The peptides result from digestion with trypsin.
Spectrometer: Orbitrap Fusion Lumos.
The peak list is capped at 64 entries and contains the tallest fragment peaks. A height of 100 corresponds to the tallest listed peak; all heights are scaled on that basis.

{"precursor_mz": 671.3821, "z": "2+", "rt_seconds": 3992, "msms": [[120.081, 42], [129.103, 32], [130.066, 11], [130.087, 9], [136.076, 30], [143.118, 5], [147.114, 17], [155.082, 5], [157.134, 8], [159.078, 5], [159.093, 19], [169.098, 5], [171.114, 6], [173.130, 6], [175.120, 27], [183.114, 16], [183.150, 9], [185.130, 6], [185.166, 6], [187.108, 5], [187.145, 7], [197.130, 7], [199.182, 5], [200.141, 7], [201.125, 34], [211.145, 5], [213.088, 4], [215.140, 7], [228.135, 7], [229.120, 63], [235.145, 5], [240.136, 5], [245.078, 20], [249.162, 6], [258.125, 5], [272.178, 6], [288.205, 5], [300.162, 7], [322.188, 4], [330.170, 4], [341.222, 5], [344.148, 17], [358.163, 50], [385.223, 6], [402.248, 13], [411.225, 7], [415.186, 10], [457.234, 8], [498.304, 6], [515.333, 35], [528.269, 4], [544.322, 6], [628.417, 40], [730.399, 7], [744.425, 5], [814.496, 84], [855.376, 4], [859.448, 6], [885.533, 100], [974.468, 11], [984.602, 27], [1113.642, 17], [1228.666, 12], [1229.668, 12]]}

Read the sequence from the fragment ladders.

The neutral mass of the precursor (m/z 671.3821, 2+) is 1340.750 Da.

y-ion ladder, read starting at the C-terminus, from H2O plus a proton (19.018):
y1 175.120: +156.102 = R
y2 288.205: +113.085 = L/I
y3 402.248: +114.043 = N
y4 515.333: +113.085 = L/I
y5 628.417: +113.084 = L/I
y6 814.496: +186.079 = W
y7 885.533: +71.037 = A
y8 984.602: +99.069 = V
y9 1113.642: +129.040 = E
y10 1228.666: +115.024 = D
Final y -> MH+: 113.09 = L/I

b fragments, read from the N-terminus, starting with one proton (1.007):
b2 229.120: +228.113 = a gap (could be D + L/I, or E + V, or M + P, in either order)
b3 358.163: +129.043 = E
b4 457.234: +99.071 = V
b5 528.269: +71.035 = A

Spectrum assigned to LDEVAWLLNLR (calc. 1340.745 Da). The mass differences alone cannot distinguish L from I.

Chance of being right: 0.99
Peak annotations:
- 143.118: VA-CO internal
- 159.093: Imm-W
- 171.114: VA internal
- 175.120: y1
- 200.141: LN-CO internal
- 201.125: a2
- 228.135: LN internal
- 229.120: b2
- 245.078: DE internal
- 258.125: AW internal
- 288.205: y2
- 330.170: a3
- 341.222: LLN internal
- 344.148: DEV internal
- 358.163: b3
- 385.223: y3-NH3
- 402.248: y3
- 415.186: DEVA internal
- 457.234: b4
- 498.304: y4-NH3
- 515.333: y4
- 528.269: b5
- 628.417: y5
- 814.496: y6
- 885.533: y7
- 984.602: y8
- 1113.642: y9
- 1228.666: y10
- 1229.668: y10 iso1